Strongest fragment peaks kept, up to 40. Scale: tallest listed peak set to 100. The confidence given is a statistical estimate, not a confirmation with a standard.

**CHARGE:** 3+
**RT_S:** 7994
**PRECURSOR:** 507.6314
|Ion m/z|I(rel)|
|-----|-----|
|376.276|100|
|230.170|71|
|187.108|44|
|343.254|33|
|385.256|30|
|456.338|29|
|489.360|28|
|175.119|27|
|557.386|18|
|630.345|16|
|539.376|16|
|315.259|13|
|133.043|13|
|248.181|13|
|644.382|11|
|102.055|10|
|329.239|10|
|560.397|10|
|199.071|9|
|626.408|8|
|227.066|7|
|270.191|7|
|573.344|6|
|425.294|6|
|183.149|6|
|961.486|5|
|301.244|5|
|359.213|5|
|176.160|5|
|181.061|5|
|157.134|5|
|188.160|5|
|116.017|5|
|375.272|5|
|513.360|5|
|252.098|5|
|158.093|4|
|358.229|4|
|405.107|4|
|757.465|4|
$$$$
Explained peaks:
102.055 E immonium
133.043 C(cam) immonium
230.170 intact tag
315.259 a1
343.254 b1
376.276 y1
405.107 int(C(cam)ED)
456.338 b2
489.360 y2
539.376 b3-H2O
557.386 b3
560.397 y3
961.486 b6
Candidate peptides: {"(tmt)-ILTC(cam)EDAIK(tmt)": "firm"}
Modified residues: a TMT 6/10/11-plex tag on the N-terminus, carbamidomethylation on C4 and a TMT 6/10/11-plex tag on K9; Elemental formula: C61[13C]8H119N13[15N]2O20S; Theoretical neutral mass: 1519.8686 Da; Mass error: +2.5 ppm; Explained intensity: 57%; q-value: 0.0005; Source protein: Acyl carrier protein (EMIHUDRAFT_437007, R1DI06); Taxon: Emiliania huxleyi; Order taken from the database: C4-D6

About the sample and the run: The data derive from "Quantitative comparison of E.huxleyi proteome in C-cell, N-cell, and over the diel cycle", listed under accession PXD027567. Organism of origin: Emiliania huxleyi. The digesting enzyme was trypsin. MS/MS on Q Exactive HF, fragmentation by HCD.